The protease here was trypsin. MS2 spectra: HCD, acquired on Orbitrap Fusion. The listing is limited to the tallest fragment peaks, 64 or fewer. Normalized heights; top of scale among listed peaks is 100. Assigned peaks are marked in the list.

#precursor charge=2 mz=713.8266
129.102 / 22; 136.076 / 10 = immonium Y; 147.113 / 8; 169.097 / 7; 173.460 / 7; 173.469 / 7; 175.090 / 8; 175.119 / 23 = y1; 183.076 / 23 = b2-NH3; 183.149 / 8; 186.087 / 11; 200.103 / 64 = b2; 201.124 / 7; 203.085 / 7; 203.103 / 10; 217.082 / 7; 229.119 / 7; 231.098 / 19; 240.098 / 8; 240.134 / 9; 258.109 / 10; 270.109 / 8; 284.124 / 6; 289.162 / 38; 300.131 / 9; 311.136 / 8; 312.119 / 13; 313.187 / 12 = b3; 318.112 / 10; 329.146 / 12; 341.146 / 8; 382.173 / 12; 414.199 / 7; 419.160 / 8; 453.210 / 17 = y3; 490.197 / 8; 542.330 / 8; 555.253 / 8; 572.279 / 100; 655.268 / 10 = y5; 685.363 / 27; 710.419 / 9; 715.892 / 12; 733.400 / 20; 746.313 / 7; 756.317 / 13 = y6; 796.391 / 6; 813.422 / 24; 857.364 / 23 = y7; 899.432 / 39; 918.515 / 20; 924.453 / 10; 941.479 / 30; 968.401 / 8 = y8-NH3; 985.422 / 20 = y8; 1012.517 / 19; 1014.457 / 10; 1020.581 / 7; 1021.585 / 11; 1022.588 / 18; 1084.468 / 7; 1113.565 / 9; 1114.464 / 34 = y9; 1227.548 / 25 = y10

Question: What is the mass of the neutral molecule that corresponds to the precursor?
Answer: 1425.639 Da, the result of (m/z minus 1.00728) times 2.

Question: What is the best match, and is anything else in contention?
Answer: AQIEQTTSDYDR (high, 99%)

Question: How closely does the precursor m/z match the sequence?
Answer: The error is +1.0 ppm, given a calculated m/z of 713.8259.

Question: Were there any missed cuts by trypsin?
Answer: There are none.

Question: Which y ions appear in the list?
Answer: y1, y3, y5, y6, y7, y8, y9 and y10.

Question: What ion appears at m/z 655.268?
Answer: The identity of the m/z 655.268 peak is y5: the last 5 residues (SDYDR), charge 1+.